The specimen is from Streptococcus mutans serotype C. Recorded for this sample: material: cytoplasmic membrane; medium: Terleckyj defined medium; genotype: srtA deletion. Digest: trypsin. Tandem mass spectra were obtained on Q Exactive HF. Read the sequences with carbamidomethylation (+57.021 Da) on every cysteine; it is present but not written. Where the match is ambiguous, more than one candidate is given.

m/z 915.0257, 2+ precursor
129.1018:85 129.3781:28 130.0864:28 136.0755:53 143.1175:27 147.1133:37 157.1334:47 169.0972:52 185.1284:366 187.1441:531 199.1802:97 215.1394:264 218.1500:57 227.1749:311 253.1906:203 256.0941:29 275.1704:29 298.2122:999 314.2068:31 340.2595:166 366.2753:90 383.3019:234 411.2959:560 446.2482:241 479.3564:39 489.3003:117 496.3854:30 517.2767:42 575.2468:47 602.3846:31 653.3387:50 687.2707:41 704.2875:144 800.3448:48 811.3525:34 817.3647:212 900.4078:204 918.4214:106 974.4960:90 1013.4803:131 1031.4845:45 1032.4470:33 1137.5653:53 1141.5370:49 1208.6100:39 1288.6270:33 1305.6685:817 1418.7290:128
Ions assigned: 129.1018 y1-H2O | 130.0864 y1-NH3 | 136.0755 immonium Y | 147.1133 y1 | 157.1334 a2 | 169.0972 internal-PA | 185.1284 b2 | 187.1441 internal-IT-CO | 199.1802 internal-IL-CO | 215.1394 internal-IT | 227.1749 internal-IL | 275.1704 y2 | 298.2122 b3 | 340.2595 internal-ILL | 383.3019 a4 | 411.2959 b4 | 489.3003 y4 | 575.2468 internal-PAYNE | 602.3846 y5 | 653.3387 y11++ | 704.2875 internal-PAYNEE | 974.4960 y8 | 1137.5653 y9 | 1208.6100 y10 | 1288.6270 y11-NH3 | 1305.6685 y11 | 1418.7290 y12
Call: IAILLPAYNEEITIQK - 99%
Modified residues: none; Formula: C85H141N19O25; Theoretical neutral mass: 1828.0346 Da; Precursor error: +1.2 ppm; Bonds covered: 11 of 15; Precursor neutral mass: 1828.037 Da; Stretches of unproven order: I1-A2, N9-E11, T13-I14